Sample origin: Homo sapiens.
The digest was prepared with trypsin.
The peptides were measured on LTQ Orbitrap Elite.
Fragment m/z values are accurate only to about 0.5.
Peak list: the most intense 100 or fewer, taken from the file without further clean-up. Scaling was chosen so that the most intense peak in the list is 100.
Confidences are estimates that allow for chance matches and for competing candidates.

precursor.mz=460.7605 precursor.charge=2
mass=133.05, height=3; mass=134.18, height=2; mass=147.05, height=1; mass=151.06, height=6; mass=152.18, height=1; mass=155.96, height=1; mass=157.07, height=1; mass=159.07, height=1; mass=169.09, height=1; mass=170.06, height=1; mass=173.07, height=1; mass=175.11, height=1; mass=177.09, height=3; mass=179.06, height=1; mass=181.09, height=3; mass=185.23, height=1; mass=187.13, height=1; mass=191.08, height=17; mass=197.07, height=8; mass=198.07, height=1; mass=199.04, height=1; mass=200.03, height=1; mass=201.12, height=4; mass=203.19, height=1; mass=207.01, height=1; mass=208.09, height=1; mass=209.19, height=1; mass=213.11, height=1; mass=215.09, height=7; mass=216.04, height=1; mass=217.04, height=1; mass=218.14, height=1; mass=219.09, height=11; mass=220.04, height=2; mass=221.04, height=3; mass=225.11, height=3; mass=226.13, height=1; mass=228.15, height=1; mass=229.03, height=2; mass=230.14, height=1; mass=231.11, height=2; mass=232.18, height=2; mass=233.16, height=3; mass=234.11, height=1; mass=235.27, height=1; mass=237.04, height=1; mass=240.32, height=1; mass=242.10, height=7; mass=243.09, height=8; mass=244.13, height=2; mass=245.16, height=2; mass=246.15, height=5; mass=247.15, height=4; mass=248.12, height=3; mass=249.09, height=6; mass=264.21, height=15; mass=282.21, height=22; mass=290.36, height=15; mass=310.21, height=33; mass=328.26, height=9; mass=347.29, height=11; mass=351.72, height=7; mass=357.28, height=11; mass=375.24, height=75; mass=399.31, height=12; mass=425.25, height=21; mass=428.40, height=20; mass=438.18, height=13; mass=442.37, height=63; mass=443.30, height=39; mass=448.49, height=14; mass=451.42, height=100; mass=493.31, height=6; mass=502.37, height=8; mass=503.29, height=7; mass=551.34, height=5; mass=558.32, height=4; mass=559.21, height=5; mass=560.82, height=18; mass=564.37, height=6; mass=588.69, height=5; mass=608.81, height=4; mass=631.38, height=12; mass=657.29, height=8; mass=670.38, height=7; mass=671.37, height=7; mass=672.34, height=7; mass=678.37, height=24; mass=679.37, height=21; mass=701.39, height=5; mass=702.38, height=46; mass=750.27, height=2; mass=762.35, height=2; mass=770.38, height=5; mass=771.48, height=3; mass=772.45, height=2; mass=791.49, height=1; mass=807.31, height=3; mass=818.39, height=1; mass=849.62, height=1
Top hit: AFAETHIK[Label:2H(4)]
P(correct): 0.99
Alternative assignments: n/a
Modifications: a SILAC label on K8
Elemental formula: C42H61[2H]4N11O12
Calculated monoisotopic mass: 919.5065 Da
Precursor error: -0.1 ppm
Explained intensity: 31%
Backbone bonds with an ion: 6 of 7
Source protein: Leucine-rich PPR motif-containing protein, mitochondrial (LRPPRC, P42704)
Precursor neutral mass: 919.506 Da
Fragment matches:
y1 151.06
a2 191.08
b2-18 201.12
b2 219.09
y2 264.21
y6(2+) 351.72
y7(2+) 425.25
precursor-18(2+) 451.42
y4 502.37
y5 631.38
b6 657.29
y6 702.38
b7 770.38
b7 M+1 771.48